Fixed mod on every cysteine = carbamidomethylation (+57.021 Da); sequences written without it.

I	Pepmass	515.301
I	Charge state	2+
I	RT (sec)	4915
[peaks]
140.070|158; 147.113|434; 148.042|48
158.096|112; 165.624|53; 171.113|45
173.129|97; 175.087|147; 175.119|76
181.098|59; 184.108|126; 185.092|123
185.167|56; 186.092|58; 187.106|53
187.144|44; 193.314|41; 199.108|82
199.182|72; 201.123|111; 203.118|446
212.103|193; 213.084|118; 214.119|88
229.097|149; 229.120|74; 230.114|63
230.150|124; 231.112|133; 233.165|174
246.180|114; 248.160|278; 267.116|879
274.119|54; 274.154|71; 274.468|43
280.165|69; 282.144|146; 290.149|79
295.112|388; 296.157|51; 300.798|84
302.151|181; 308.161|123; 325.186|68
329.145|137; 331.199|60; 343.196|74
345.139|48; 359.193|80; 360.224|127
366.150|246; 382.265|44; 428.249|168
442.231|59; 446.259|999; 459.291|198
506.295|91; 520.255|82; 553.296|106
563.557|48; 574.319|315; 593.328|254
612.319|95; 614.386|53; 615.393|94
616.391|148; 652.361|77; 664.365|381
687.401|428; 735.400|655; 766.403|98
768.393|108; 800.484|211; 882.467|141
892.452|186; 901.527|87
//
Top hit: QTILDVNVK
Confidence: confident
Mods: none; Formula: C45H80N12O15; Monoisotopic mass: 1028.5866 Da; Bond coverage: 8 of 8; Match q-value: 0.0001; Protein match: NADPH-dependent 3-keto-steroid reductase Hsd3b5 (Hsd3b5, P27364); Position in protein: 95-103; Taxon: Rattus norvegicus; Neutral mass: 1028.587 Da; Stretches of unproven order: none
Peaks accounted for: [(147.113, "y1"), (687.401, "y6"), (574.319, "y5"), (800.484, "y7"), (459.291, "y4"), (212.103, "b2-H2O"), (329.145, "int. DVN"), (360.224, "y3"), (230.150, "y4(2+)"), (213.084, "b2-NH3"), (246.180, "y2"), (553.296, "b5-H2O"), (766.403, "b7-H2O"), (506.295, "precursor-H2O(2+)"), (901.527, "y8"), (652.361, "b6-H2O"), (343.196, "b3"), (325.186, "b3-H2O"), (230.114, "b2"), (442.231, "int. LDVN")]
Likely also present: M(ox)FAAFPTTK (2+), giving y2 248.160, b2 295.112, b3 366.150, y4 446.259, y5 593.328, y6 664.365, y7 735.400, y8 882.467

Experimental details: Material from Rattus norvegicus was analysed. Recorded for this sample: strain: Sprague-Dawley; material: liver; treatment: disulfiram; dose: 100 mg/kg body weight; medium: standard diet; time: 12 weeks. Digestion of the proteins employed trypsin. Fragmentation by HCD; spectra measured on Q Exactive.